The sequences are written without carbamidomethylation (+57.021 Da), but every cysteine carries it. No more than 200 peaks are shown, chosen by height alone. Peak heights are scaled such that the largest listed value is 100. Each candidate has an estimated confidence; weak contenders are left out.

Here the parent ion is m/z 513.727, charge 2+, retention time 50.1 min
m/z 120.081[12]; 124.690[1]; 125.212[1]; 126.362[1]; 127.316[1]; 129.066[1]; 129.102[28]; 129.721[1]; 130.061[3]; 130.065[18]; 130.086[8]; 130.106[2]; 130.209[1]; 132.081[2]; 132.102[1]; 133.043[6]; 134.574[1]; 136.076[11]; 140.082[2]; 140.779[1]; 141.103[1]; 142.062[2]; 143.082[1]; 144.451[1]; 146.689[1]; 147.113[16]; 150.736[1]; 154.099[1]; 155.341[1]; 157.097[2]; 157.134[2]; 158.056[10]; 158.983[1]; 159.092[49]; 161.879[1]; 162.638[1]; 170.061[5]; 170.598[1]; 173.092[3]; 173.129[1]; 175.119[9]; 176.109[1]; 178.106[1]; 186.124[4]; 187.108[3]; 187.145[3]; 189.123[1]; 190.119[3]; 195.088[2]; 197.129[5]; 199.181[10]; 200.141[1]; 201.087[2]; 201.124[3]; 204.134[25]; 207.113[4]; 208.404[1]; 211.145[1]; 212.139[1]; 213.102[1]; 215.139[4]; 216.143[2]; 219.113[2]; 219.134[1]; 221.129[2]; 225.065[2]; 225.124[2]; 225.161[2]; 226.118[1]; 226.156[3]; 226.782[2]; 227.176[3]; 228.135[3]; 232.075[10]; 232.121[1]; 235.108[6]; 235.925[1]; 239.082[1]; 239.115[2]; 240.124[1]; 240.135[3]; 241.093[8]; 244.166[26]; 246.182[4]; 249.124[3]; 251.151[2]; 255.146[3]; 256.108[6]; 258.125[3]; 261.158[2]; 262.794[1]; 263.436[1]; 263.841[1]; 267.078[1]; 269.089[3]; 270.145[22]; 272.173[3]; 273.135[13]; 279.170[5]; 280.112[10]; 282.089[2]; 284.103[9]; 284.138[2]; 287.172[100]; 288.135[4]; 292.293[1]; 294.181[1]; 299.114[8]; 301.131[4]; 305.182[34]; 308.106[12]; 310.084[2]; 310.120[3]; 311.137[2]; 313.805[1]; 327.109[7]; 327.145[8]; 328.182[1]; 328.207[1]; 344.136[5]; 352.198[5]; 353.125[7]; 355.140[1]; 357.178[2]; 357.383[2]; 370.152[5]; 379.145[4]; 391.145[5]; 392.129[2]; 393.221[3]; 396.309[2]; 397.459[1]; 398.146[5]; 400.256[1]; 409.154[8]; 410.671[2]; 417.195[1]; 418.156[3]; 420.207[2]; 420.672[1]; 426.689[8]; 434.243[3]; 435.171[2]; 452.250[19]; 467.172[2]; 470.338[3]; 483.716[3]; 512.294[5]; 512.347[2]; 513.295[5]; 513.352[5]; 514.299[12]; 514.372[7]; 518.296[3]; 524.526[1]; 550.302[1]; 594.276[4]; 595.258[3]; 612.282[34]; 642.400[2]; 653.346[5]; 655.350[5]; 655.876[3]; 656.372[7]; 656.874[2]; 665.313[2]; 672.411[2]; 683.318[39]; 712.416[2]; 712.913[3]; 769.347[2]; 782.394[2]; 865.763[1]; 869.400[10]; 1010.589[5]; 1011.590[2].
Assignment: (carb)-NWACFTGK
Probability correct: 99%
Modified residues: carbamylation on the N-terminus | Intensity explained: 52% | Bonds covered: 7 of 7 | Source protein: Dipeptidyl peptidase 1 (CTSC, P53634) | Location: 133-140 | Taxon: Homo sapiens | Observed mass: 1025.439 Da | Residues whose order the peaks leave open: none
Marked peaks: 120.08: imm F, 129.10: y1-H2O, 130.06: a1, 130.09: y1-NH3, 133.04: imm C(cam), 147.11: y1, 158.06: b1, 159.09: imm W, 186.12: y2-H2O, 187.11: y2-NH3, 204.13: y2, 221.13: int FT-CO, 232.08: int AC, 249.12: int FT, 258.13: int WA, 280.11: int CF-CO, 287.17: y3-H2O, 305.18: y3, 308.11: int CF, 327.11: b2-NH3, 344.14: b2, 379.15: int ACF, 391.15: int CFT-H2O, 398.15: b3-NH3, 409.15: int CFT, 418.16: int WAC, 426.69: y7-NH3++, 434.24: y4-H2O, 452.25: y4, 594.28: y5-H2O, 595.26: y5-NH3, 612.28: y5, 665.31: y6-H2O, 683.32: y6, 869.40: y7

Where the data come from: The sample comes from Homo sapiens. Recorded for this sample: clinical group: histologically normal; time: adult; material: monocytes; extract: basic reversed-phase peptide fractionation; method: basic reversed-phase fractionation, LTQ Orbitrap Elite; fraction: 12. The proteins underwent trypsin digestion. Fragmentation = HCD.